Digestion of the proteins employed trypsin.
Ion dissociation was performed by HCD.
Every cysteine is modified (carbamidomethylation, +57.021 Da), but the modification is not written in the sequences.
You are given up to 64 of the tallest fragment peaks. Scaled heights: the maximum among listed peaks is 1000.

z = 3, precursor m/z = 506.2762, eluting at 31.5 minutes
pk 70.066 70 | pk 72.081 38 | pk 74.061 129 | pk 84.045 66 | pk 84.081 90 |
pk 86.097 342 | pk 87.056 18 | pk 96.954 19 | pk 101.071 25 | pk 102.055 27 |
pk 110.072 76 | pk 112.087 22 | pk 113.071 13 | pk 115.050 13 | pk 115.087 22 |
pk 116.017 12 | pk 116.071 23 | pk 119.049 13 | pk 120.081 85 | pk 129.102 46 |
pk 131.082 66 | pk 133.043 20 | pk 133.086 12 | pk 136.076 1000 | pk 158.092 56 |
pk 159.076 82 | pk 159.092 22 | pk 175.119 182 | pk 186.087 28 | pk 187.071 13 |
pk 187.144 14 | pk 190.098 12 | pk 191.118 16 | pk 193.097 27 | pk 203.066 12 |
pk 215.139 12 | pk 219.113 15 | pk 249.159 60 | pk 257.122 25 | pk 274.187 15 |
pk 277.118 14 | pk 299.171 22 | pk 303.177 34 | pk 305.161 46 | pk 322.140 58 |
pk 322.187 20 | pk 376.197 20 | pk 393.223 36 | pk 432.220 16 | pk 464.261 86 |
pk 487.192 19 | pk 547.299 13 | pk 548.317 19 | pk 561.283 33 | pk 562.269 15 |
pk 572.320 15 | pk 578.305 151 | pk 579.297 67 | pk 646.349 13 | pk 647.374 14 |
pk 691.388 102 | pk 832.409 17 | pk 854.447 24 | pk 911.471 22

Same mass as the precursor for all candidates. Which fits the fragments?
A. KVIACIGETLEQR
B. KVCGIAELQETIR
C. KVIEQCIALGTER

Selected: A, KVIACIGETLEQR. Matched fragment ions of the b and y series: 6 for A, 2 for B and 2 for C.

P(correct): 99%
Annotated peaks: [(72.08, "imm(V)"), (74.06, "imm(T)"), (84.05, "imm(E-H2O)"), (84.08, "imm(K-NH3)"), (86.10, "imm(L/I)"), (101.07, "imm(Q)"), (102.06, "imm(E)"), (112.09, "imm(R-NH3)"), (133.04, "imm(C(cam))"), (158.09, "y1-NH3"), (175.12, "y1"), (303.18, "y2"), (432.22, "y3"), (572.32, "b5"), (646.35, "y5"), (832.41, "y7"), (854.45, "b8-NH3")]